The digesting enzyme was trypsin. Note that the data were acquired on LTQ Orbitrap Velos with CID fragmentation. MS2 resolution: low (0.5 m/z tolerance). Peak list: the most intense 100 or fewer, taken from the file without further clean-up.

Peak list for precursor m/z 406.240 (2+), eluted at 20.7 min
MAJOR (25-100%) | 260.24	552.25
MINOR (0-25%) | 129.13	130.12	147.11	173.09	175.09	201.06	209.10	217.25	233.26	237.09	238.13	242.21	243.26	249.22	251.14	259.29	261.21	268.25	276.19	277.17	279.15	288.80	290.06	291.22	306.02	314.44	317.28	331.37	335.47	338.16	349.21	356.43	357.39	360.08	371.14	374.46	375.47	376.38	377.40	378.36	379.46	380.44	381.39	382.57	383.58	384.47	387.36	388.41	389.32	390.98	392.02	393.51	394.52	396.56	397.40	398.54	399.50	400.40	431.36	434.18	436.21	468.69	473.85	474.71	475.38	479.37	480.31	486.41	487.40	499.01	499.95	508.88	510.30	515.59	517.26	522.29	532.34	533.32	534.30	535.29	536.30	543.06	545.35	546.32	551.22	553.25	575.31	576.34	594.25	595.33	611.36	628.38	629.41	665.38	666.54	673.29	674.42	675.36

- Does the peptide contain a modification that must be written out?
  No, none to report.

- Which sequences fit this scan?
  HVTVDLK (confidence 99%)

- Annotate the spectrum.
  129.13 = y1-H2O; 147.11 = y1; 209.10 = a2; 237.09 = b2; 242.21 = y2-H2O; 260.24 = y2; 338.16 = b3; 397.40 = parent-H2O²⁺; 534.30 = b5-H2O; 552.25 = b5; 553.25 = b5 isotope; 575.31 = y5; 576.34 = y5 isotope; 665.38 = b6; 666.54 = b6 isotope; 674.42 = y6; 675.36 = y6 isotope

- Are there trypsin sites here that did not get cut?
  None were missed.

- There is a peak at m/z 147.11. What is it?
  m/z: 147.11 | Ion: y1 | Description: the last residue (K), charge 1+

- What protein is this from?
  GDP-mannose 4,6 dehydratase (GMDS, O60547), residues 316 to 322.

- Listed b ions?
  b2, b3, b5 and b6.